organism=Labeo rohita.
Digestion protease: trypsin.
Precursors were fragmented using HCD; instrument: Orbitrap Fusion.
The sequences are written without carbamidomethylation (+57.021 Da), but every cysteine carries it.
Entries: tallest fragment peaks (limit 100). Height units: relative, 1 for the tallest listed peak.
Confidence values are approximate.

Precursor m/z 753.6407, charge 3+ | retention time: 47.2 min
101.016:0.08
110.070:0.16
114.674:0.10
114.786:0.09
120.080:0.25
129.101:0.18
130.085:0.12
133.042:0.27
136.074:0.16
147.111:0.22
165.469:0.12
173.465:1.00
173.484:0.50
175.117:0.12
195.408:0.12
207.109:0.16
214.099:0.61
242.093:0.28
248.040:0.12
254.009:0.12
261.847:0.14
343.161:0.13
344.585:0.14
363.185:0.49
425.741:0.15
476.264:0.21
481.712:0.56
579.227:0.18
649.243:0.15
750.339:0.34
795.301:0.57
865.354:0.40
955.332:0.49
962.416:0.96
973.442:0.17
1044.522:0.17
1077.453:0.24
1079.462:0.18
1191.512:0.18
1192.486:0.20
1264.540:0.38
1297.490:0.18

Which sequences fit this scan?
FRCDTDCLNDPDNCISEK (almost certain, 99%)

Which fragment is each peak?
962.416 y8
795.301 b6
481.712 y8 2+
363.185 y3
955.332 b7
865.354 y7
750.339 y6
133.042 immonium C(cam)
120.080 immonium F
1077.453 y9
147.111 y1
476.264 y4
579.227 b4
129.101 y1-H2O
1297.490 b10
649.243 b10 2+
343.161 internal LND
130.085 y1-NH3

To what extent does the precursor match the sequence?
The expected m/z is 753.6419, making the error -1.6 ppm.